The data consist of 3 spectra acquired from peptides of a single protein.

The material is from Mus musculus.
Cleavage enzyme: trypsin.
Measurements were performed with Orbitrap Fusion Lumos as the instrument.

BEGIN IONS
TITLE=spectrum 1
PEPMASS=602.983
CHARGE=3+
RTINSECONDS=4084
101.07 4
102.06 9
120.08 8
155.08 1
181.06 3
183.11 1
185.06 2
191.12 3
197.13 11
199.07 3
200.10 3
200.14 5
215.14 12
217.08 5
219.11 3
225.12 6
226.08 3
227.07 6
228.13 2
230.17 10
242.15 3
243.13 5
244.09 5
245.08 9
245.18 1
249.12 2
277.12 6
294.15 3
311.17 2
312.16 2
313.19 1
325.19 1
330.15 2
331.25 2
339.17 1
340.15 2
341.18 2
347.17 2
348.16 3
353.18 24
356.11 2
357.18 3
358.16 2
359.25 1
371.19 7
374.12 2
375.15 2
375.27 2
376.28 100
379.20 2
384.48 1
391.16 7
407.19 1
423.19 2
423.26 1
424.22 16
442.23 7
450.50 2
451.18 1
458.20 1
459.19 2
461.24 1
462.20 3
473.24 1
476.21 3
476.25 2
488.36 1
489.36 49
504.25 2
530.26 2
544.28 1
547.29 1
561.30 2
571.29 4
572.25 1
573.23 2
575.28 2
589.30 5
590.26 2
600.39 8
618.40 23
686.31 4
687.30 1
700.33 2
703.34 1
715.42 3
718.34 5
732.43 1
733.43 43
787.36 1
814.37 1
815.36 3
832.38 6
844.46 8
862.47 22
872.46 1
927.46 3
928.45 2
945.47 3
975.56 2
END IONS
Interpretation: ELQAFENIEDEIK[+229.1629]
Certainty: 0.99
Assignments: 376.28 -> y(1) +K[+229.1629] | 489.36 -> y(2) +I | 245.18 -> y(2)(2+) | 618.40 -> y(3) +E | 733.43 -> y(4) +D | 862.47 -> y(5) +E | 975.56 -> y(6) +I | 243.13 -> b(2) +EL | 371.19 -> b(3) +Q | 442.23 -> b(4) +A | 589.30 -> b(5) +F | 718.34 -> b(6) +E | 832.38 -> b(7) +N | 945.47 -> b(8) +I | 359.25 -> y(1)-NH3 | 600.39 -> y(3)-H2O | 715.42 -> y(4)-H2O | 844.46 -> y(5)-H2O | 225.12 -> b(2)-H2O | 353.18 -> b(3)-H2O | 424.22 -> b(4)-H2O | 571.29 -> b(5)-H2O | 700.33 -> b(6)-H2O | 814.37 -> b(7)-H2O | 815.36 -> b(7)-NH3 | 927.46 -> b(8)-H2O | 928.45 -> b(8)-NH3 | 102.06 -> a(1) | 215.14 -> a(2) | 561.30 -> a(5) | 191.12 -> AF-CO internal | 200.10 -> QA internal | 200.14 -> NI-CO internal | 217.08 -> ED-CO internal | 219.11 -> AF internal | 226.08 -> EN-H2O internal | 227.07 -> ED-H2O internal | 228.13 -> NI internal | 242.15 -> LQ internal | 244.09 -> EN internal | 245.08 -> ED internal | 249.12 -> FE-CO internal | 277.12 -> FE internal | 313.19 -> LQA internal | 330.15 -> AFE-H2O internal | 339.17 -> ENI-H2O internal | 340.15 -> IED-H2O internal | 347.17 -> QAF internal | 348.16 -> AFE internal | 356.11 -> EDE-H2O internal | 357.18 -> ENI internal | 358.16 -> IED internal | 374.12 -> EDE internal | 391.16 -> FEN internal | 462.20 -> AFEN internal | 476.21 -> QAFE internal | 504.25 -> FENI internal | 101.07 -> imm(Q) | 120.08 -> imm(F) | 230.17 -> whole tag

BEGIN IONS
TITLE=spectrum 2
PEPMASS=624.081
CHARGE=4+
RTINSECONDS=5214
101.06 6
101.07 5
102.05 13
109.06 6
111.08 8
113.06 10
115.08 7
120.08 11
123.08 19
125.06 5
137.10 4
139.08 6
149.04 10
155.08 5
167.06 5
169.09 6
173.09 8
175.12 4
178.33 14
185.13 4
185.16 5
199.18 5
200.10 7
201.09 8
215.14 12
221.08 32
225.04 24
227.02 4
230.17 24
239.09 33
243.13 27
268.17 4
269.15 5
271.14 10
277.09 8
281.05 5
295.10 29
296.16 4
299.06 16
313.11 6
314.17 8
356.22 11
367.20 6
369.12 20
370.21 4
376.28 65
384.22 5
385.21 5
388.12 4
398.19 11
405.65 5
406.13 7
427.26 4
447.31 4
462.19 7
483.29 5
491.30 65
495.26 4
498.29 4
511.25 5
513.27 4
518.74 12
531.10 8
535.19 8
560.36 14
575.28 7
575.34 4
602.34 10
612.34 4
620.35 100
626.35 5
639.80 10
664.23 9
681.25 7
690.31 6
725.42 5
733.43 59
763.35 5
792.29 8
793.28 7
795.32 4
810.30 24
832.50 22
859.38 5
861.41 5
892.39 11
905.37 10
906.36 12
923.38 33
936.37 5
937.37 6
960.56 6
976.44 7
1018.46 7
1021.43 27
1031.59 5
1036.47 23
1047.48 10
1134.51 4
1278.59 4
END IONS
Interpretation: QFEM[+15.9949]EELILELAAQVLEDK[+229.1629]
Certainty: 0.99
Assignments: 376.28 -> y(1) +K[+229.1629] | 491.30 -> y(2) +D | 620.35 -> y(3) +E | 733.43 -> y(4) +L | 832.50 -> y(5) +V | 960.56 -> y(6) +Q | 1031.59 -> y(7) +A | 681.25 -> b(5) | 810.30 -> b(6) +E | 923.38 -> b(7) +L | 1036.47 -> b(8) +I | 1278.59 -> b(10) +LE | 602.34 -> y(3)-H2O | 535.19 -> b(4)-NH3 | 664.23 -> b(5)-NH3 | 792.29 -> b(6)-H2O | 793.28 -> b(6)-NH3 | 859.38 -> b(7)-CH4SO | 905.37 -> b(7)-H2O | 906.36 -> b(7)-NH3 | 1018.46 -> b(8)-H2O | 101.07 -> a(1) | 185.13 -> LA internal | 200.10 -> AQ internal | 215.14 -> EL-CO internal | 243.13 -> EL internal | 271.14 -> AAQ internal | 277.09 -> EM[+15.9949] internal | 296.16 -> ELA-H2O internal | 314.17 -> ELA internal | 356.22 -> ELI internal | 370.21 -> AAQV internal | 384.22 -> LAAQ internal | 385.21 -> ELAA internal | 388.12 -> EM[+15.9949]E-H2O internal | 406.13 -> EM[+15.9949]E internal | 427.26 -> LELA internal | 102.05 -> imm(E) | 120.08 -> imm(F) | 230.17 -> whole tag

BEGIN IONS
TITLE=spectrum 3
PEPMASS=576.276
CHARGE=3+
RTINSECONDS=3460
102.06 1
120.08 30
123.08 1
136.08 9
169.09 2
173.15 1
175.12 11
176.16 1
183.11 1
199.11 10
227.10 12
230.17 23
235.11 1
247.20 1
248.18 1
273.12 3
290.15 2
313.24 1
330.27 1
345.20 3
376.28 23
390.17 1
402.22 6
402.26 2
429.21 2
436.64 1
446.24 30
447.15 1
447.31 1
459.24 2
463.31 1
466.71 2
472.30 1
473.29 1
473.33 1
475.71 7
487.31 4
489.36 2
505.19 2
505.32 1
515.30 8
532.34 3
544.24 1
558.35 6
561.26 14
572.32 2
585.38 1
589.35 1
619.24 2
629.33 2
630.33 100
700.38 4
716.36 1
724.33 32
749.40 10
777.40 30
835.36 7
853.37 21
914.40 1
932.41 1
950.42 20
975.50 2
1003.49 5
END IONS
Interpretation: [+229.1629]-DGLDFPEYDGVDR
Certainty: 0.99
Assignments: 175.12 -> y(1) +R | 290.15 -> y(2) +D | 446.24 -> y(4) +GV | 561.26 -> y(5) +D | 724.33 -> y(6) +Y | 853.37 -> y(7) +E | 950.42 -> y(8) +P | 475.71 -> y(8)(2+) | 345.20 -> b(1) +[+229.1629]-D | 402.22 -> b(2) +G | 515.30 -> b(3) +L | 630.33 -> b(4) +D | 777.40 -> b(5) +F | 1003.49 -> b(7) +PE | 273.12 -> y(2)-NH3 | 429.21 -> y(4)-NH3 | 544.24 -> y(5)-NH3 | 835.36 -> y(7)-H2O | 932.41 -> y(8)-H2O | 466.71 -> y(8)-H2O(2+) | 487.31 -> a(3) | 749.40 -> a(5) | 975.50 -> a(7) | 199.11 -> PE-CO internal | 227.10 -> PE internal | 390.17 -> PEY internal | 505.19 -> PEYD internal | 102.06 -> imm(E) | 120.08 -> imm(F) | 136.08 -> imm(Y) | 230.17 -> whole tag

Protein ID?
Calsequestrin-1 (Casq1, O09165).

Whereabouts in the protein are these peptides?
DGLDFPEYDGVDR (36-48), QFEMEELILELAAQVLEDK (84-102), ELQAFENIEDEIK (169-181).

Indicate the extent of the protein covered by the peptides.
They cover 45 of 405 residues (11%).